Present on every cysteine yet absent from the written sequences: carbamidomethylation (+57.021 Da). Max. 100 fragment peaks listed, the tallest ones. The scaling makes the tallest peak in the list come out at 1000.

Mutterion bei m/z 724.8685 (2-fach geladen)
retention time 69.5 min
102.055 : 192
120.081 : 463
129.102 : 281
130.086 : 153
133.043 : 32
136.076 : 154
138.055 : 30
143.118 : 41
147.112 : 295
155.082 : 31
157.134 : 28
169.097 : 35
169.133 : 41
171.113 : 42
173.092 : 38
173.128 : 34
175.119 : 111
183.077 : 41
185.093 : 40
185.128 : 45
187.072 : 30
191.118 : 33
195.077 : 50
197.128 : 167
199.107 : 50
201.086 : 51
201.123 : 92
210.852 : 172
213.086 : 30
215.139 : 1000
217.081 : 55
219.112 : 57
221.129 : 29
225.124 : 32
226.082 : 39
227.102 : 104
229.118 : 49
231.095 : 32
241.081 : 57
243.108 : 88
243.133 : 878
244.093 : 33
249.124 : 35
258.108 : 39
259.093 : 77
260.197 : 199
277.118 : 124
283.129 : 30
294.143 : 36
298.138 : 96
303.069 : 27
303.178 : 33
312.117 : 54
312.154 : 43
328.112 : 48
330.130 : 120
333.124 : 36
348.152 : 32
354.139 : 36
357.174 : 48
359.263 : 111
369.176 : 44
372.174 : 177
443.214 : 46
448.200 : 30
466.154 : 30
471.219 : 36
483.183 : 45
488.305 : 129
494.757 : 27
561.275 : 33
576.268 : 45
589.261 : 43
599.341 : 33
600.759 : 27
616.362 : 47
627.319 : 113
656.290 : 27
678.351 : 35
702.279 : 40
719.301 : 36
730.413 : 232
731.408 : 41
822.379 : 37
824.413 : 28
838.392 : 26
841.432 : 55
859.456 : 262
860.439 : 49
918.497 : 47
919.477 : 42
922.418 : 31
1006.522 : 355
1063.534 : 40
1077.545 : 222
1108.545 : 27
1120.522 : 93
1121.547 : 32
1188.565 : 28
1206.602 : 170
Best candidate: LEEAFENQEVLK
Estimated probability: 99%
PTMs: none | Formula: C64H101N15O23 | Calculated mass: 1447.7195 Da | Mass error: +2.1 ppm | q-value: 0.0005 | Order not shown by the fragments: L1-E2
Ions assigned: a2+ 215.139, b2+ 243.133, imm(F) 120.081, y8+ 1006.522, y1+ 147.112, y1-H2O+ 129.102, y7+ 859.456, y6+ 730.413, y9+ 1077.545, y2+ 260.197, imm(E) 102.055, b3+ 372.174, y10+ 1206.602, y1-NH3+ 130.086, y4+ 488.305, int. FE 277.118, int. EEA 330.130, y3+ 359.263, int. EV-CO 201.123, int. NQ 243.108, int. EE 259.093, int. AF 219.112, int. EE-H2O 241.081, y7-H2O+ 841.432, int. EEA-H2O 312.117, int. EA 201.086, int. EV 229.118, int. QEV 357.174, y5+ 616.362, b4+ 443.214, int. EA-H2O 183.077, y6+ 13C 731.408, int. QE 258.108, int. EN-H2O 226.082, int. EA-CO 173.092, int. NQEV 471.219, int. FE-CO 249.124, y5-NH3+ 599.341, int. EN 244.093, int. AF-CO 191.118, int. EAF 348.152, int. EE-CO 231.095, b2-H2O+ 225.124, y10-H2O+ 1188.565, y8-H2O++ 494.757

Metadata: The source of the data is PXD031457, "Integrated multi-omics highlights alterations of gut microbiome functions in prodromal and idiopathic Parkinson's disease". The sample: organism: human gut metagenome; material: feces. Proteins were digested with trypsin. Tandem mass spectra were obtained on Q Exactive HF.